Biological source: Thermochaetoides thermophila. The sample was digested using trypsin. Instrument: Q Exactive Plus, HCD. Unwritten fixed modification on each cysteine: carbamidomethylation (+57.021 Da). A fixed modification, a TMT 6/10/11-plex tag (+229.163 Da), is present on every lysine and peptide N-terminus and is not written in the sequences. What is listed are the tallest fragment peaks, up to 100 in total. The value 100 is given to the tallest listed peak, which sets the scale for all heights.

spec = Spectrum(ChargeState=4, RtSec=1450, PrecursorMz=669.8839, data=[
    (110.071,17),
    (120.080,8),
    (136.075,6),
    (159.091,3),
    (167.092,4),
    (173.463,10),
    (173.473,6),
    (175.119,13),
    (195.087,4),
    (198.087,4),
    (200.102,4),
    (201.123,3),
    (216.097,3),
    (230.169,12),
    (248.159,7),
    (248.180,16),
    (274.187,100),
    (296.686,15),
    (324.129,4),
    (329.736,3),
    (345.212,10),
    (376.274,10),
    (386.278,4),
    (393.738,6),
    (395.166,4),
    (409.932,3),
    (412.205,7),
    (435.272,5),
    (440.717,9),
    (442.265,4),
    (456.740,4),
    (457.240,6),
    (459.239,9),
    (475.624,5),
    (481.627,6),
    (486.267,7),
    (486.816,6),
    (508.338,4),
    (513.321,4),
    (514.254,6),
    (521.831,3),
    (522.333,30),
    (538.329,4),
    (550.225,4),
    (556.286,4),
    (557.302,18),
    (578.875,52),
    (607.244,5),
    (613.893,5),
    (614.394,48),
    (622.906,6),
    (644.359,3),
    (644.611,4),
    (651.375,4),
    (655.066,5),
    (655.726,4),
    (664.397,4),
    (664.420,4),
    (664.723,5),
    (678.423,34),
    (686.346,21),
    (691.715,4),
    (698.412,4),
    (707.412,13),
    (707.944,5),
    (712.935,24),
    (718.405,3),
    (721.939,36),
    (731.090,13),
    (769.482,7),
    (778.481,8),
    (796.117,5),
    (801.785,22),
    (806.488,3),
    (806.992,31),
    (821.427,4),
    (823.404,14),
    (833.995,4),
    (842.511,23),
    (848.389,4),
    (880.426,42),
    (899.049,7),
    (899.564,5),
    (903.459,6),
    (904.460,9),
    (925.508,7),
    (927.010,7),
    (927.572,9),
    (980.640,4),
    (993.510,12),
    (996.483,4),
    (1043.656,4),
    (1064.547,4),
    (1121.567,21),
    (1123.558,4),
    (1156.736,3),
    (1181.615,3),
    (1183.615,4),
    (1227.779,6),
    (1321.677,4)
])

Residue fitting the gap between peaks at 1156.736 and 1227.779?
The gap amounts to 71.043; the matching residue is alanine (A) at residue mass 71.037.

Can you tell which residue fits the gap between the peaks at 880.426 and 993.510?
Measured gap 113.084 versus residue mass 113.084: a match to leucine or isoleucine (L/I).

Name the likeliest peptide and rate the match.
KALGGSALAQSLGAIGHEAPDVR
Confidence: very strong, 99%

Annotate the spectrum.
y1 175.119, y2 274.187, y4 486.267, y5 557.302, y6 686.346, y7 823.404, y7^2 412.205, y8 880.426, y8^2 440.717, y9 993.510, y10 1064.547, y11 1121.567, y13 1321.677, b2^2 329.736, b3^2 386.278, b6^2 486.816, b7 1043.656, b7^2 522.333, b8 1156.736, b8^2 578.875, b9 1227.779, b9^2 614.394, b10^2 678.423, b11^2 721.939, b12^2 778.481, b13^2 806.992, b14^2 842.511, b15^2 899.049, b17^3 664.397, b18^3 707.412, b19^3 731.090, b21^3 801.785, b11-18^2 712.935, b12-18^2 769.482, b14-17^2 833.995, int. GH-28 167.092, int. GH 195.087, int. QS-18 198.087, int. AQ 200.102, int. SL 201.123, int. QS 216.097, int. GHE 324.129, int. GHEA 395.166, immonium H 110.071, intact tag 230.169

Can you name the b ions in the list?
b2, b3, b6, b7, b8, b9, b10, b11, b12, b13, b14, b15, b17, b18, b19 and b21.